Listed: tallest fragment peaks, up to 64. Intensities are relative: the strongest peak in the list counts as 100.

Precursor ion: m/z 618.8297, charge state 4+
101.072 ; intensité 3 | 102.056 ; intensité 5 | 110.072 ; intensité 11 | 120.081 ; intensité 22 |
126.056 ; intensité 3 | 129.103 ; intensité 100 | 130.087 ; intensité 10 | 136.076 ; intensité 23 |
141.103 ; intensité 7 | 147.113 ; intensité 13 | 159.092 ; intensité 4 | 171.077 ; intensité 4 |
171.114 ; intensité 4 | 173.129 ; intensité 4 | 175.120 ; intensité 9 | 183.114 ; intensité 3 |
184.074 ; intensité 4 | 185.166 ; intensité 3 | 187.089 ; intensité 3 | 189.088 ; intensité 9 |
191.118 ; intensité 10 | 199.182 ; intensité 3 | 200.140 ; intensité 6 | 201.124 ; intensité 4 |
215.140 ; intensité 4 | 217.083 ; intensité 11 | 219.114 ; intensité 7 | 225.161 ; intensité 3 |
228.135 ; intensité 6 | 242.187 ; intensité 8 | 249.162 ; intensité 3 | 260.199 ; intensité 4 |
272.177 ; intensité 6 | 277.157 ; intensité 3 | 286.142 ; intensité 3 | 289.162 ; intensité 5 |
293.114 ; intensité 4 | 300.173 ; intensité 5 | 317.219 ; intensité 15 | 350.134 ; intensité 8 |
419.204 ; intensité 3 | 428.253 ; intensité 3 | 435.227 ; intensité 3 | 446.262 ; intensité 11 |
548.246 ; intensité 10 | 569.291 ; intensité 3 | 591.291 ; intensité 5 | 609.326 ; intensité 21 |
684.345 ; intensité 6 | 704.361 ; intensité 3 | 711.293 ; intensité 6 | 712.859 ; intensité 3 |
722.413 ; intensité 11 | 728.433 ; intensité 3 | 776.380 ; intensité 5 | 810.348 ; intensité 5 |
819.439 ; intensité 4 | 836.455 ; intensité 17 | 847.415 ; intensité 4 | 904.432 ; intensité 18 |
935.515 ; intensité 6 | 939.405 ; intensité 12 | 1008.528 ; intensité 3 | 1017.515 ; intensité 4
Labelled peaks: y(1)-H2O at 129.103, imm Y at 136.076, y(5) at 609.326, y(7) at 836.455, y(3) at 317.219, y(1) at 147.113, y(6) at 722.413, y(4) at 446.262, imm H at 110.072, y(1)-NH3 at 130.087, b(2) at 242.187, int. YEG at 350.134, y(8) at 935.515, b(10)(2+) at 591.291, imm E at 102.056, y(2) at 260.199, b(12)(2+) at 712.859, y(4)-H2O at 428.253, b(5)-H2O at 569.291, b(2)-NH3 at 225.161, imm Q at 101.072
Candidate: LKSEEQSEHLKDLVNLYEGLK
Reliability: 0.99
Elemental formula: C109H178N28O37
Monoisotopic mass: 2471.2908 Da
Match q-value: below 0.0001
Protein match: GrpE protein homolog, mitochondrial (grpe, Q9P5U4)

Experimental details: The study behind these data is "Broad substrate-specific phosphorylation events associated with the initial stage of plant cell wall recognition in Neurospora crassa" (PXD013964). Taxon: Neurospora crassa. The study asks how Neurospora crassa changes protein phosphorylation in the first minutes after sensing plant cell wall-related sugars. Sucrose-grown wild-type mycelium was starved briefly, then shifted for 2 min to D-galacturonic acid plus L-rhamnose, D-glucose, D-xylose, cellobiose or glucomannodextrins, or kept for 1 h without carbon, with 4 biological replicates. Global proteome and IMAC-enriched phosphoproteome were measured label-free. Mycelia lysed, reduced, alkylated, trypsin digested, C18 desalted; 200 µg peptides enriched for phosphopeptides by Fe3+-NTA IMAC; label-free LC-MS/MS on Q Exactive (HF) for global and phospho-proteome. Conditions of this sample: strain: FGSC 2489; genotype: wild type; medium: Vogel's salts, pre-grown on 2% sucrose; treatment: D-xylose; dose: 2 mM; time: 2 minute. The proteins underwent trypsin digestion.